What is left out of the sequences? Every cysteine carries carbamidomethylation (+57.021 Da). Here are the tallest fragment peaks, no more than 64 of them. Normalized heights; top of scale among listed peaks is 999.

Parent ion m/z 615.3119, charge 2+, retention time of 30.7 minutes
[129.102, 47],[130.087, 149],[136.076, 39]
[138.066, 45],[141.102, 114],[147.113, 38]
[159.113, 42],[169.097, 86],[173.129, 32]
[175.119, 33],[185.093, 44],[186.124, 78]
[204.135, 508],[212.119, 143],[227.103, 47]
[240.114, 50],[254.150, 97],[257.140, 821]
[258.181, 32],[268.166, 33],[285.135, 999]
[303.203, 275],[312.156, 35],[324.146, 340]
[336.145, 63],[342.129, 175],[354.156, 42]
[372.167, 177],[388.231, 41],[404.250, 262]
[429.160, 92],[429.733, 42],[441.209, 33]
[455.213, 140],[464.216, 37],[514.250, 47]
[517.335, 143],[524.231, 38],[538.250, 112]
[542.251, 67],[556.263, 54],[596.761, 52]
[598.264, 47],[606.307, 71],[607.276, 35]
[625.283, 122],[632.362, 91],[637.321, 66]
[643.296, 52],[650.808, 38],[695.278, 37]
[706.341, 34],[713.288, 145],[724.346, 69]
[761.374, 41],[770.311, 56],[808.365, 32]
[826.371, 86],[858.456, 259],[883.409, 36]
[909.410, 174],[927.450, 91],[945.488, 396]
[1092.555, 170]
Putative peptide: unidentified

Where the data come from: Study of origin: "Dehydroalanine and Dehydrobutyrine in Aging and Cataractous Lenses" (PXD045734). Species of origin: Homo sapiens. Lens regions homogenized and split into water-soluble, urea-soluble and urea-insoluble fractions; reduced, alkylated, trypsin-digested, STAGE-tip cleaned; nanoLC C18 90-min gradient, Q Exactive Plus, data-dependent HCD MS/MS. Conditions of this sample: material: lens fiber cells; extract: urea-insoluble fraction. Protease used: trypsin. The peptide ions were fragmented by HCD.